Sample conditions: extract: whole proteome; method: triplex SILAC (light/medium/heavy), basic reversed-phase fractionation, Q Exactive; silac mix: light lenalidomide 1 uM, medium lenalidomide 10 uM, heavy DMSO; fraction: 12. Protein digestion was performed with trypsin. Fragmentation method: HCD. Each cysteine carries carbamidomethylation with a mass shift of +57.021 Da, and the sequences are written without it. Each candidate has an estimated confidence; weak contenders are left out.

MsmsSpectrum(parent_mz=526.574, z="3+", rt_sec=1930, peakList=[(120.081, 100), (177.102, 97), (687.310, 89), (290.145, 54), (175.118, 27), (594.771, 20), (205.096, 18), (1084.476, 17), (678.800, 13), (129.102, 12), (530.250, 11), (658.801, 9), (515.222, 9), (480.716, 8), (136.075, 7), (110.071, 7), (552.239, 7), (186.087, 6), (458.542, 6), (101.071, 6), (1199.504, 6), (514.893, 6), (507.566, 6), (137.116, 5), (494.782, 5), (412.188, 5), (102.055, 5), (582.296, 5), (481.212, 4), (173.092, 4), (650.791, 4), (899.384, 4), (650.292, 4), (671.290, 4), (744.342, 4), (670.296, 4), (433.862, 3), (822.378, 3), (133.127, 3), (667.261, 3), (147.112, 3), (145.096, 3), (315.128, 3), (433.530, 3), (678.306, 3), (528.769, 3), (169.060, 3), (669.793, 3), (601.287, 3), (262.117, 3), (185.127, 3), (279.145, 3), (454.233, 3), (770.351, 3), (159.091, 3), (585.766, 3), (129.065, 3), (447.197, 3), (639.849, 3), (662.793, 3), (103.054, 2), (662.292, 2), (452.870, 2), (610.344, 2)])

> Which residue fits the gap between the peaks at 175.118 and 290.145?
Peak-to-peak difference 115.027; matches aspartate (D), residue mass 115.027.

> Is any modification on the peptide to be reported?
The answer is no.

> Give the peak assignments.
- immonium Q, 101.071
- immonium E, 102.055
- immonium H, 110.071
- immonium F, 120.081
- y1, 175.118
- a2, 177.102
- int. GQ, 186.087
- b2, 205.096
- b3, 262.117
- y2, 290.145
- int. GQE, 315.128
- y6++, 412.188
- y11+++, 458.542
- y7++, 480.716
- y12+++, 507.566
- y8++, 530.250
- y4, 552.239
- y9-H2O++, 585.766
- y9++, 594.771
- y10-NH3++, 650.292
- y10-NH3++ isotope, 650.791
- y10++, 658.801
- y5, 667.261
- y11-H2O++, 678.306
- y11-NH3++, 678.800
- y11++, 687.310

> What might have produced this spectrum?
GFGQEVHRDFDDR
Probability correct: 99%